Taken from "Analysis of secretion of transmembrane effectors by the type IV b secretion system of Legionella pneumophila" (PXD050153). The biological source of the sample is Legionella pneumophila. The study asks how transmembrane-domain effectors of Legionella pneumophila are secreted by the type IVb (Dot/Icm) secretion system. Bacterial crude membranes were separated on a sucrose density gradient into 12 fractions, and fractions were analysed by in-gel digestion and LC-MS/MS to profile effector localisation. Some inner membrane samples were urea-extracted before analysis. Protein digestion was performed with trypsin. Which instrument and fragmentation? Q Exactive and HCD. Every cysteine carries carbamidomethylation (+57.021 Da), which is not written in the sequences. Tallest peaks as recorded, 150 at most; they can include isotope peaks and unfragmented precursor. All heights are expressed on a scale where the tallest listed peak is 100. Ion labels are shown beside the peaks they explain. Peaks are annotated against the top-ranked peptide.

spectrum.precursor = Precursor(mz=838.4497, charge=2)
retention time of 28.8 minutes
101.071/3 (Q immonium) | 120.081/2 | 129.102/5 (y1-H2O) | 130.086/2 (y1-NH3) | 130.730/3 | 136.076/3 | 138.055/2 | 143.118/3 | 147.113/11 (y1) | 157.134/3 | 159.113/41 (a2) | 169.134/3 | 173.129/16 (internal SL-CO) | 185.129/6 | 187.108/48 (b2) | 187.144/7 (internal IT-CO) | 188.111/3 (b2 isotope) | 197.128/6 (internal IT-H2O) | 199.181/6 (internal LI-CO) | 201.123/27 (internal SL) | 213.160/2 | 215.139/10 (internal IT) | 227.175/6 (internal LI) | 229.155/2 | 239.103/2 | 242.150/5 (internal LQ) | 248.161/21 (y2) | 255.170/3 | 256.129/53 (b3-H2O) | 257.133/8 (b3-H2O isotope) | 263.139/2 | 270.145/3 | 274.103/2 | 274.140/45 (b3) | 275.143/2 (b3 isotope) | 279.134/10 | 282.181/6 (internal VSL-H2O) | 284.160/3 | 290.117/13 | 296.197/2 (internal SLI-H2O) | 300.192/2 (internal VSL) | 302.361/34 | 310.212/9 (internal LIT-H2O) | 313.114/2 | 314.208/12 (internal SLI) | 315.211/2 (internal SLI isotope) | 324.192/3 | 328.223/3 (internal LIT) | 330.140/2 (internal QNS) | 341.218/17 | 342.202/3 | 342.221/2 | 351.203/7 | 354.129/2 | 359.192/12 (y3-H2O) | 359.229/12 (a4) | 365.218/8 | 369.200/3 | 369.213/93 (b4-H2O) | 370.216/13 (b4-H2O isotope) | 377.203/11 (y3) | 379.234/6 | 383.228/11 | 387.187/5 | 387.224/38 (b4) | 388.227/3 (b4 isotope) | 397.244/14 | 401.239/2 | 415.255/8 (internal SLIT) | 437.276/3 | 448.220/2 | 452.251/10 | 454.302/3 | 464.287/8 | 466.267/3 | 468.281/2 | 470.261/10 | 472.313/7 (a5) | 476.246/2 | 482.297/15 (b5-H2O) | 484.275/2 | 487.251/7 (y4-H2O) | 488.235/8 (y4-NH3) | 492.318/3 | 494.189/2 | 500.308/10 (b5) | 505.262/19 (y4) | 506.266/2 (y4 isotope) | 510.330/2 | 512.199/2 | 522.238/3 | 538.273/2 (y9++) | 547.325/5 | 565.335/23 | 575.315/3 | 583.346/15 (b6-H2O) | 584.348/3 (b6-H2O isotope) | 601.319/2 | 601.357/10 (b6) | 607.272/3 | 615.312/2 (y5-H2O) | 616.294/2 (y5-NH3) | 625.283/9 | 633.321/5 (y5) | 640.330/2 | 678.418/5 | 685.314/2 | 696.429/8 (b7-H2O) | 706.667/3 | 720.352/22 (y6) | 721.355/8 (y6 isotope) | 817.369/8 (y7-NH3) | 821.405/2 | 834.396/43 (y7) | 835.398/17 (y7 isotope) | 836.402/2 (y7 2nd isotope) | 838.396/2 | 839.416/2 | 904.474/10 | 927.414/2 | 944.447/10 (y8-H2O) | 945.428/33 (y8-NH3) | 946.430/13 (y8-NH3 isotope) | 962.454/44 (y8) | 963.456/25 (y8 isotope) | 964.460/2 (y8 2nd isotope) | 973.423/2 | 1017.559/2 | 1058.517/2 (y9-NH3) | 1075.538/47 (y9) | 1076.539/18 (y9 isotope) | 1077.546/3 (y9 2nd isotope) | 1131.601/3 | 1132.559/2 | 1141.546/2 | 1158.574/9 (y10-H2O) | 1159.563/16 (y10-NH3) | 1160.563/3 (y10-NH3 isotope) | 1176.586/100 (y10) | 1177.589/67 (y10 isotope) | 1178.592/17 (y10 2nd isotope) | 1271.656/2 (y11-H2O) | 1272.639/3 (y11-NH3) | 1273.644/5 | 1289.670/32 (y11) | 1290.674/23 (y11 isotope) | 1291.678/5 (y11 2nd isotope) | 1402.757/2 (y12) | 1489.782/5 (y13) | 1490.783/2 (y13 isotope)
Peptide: SVSLITLQNSQQETK (prob. 0.99)
Modifications: none | Elemental formula: C70H122N20O27 | Calculated mass: 1674.8788 Da | Explained intensity: 79% | Order taken from the database: S1-V2